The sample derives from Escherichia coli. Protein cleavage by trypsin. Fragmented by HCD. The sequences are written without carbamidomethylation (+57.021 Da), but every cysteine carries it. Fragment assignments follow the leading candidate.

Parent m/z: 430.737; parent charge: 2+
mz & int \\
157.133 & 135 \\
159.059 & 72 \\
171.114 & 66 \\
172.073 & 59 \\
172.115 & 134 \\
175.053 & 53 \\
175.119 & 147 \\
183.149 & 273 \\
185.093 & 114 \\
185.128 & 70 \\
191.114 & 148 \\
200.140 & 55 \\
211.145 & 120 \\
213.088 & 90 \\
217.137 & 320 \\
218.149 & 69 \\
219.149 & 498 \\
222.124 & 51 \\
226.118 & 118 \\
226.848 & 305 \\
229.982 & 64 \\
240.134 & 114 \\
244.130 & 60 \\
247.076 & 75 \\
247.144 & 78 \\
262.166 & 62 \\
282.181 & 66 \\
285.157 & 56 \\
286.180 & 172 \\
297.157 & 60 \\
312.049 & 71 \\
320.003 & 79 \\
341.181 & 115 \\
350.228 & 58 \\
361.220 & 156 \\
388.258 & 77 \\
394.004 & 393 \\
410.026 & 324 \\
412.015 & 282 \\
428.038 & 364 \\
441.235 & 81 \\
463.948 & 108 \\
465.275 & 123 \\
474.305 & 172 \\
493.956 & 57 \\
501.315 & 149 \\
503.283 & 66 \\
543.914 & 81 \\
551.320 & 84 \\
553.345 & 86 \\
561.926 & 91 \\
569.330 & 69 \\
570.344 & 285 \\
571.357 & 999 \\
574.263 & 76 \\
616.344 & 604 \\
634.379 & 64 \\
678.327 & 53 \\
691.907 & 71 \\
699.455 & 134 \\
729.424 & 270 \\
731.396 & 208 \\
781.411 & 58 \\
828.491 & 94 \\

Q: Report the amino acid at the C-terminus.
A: R (arginine).

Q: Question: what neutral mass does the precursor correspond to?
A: First m/z − 1.00728, then × 2: 859.459 Da.

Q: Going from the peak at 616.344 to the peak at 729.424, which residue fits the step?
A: A gap of 113.080 fits leucine or isoleucine (L/I), residue mass 113.084.

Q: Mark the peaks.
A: 175.119 is y1, 501.315 is y4, 616.344 is y5, 729.424 is y6, 217.137 is a2

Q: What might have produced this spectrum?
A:
- MLDNVLR 99%